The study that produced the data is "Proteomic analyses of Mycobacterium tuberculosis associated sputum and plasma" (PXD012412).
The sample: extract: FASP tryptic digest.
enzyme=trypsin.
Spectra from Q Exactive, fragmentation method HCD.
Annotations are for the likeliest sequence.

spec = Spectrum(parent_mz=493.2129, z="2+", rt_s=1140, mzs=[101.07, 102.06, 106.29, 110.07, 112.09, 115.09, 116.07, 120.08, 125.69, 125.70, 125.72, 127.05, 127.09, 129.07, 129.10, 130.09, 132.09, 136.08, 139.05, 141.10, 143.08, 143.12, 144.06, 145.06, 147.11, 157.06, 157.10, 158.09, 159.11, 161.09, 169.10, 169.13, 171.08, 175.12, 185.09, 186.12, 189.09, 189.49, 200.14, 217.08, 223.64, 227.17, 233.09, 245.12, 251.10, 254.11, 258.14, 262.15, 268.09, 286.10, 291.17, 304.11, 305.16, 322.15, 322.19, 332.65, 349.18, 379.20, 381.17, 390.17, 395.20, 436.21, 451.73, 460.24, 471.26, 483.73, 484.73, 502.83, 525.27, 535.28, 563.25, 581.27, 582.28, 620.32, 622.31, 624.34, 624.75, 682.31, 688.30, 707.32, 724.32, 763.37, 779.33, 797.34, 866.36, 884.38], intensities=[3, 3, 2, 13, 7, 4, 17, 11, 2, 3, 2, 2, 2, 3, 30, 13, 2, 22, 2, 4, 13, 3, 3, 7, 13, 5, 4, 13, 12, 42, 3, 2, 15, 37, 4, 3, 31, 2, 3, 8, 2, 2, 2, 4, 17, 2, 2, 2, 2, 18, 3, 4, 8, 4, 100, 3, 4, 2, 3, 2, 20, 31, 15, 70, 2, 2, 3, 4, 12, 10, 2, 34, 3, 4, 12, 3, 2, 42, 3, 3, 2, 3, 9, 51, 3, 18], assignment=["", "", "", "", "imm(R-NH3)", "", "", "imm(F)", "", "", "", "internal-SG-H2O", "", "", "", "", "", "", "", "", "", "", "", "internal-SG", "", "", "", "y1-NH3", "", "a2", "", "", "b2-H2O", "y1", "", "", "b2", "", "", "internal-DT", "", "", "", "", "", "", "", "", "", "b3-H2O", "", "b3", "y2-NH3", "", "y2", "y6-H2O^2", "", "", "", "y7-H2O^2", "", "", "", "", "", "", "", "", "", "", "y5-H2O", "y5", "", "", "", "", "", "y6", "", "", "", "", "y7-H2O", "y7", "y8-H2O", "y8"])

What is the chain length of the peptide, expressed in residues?
Peptide length = 9 residues.

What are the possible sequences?
TSDTSGDFR
Confidence in the match: very strong
Lower-ranked matches: -

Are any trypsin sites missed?
Zero.

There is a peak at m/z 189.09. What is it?
m/z 189.09 represents b2, namely the first 2 residues (TS), charge 1+.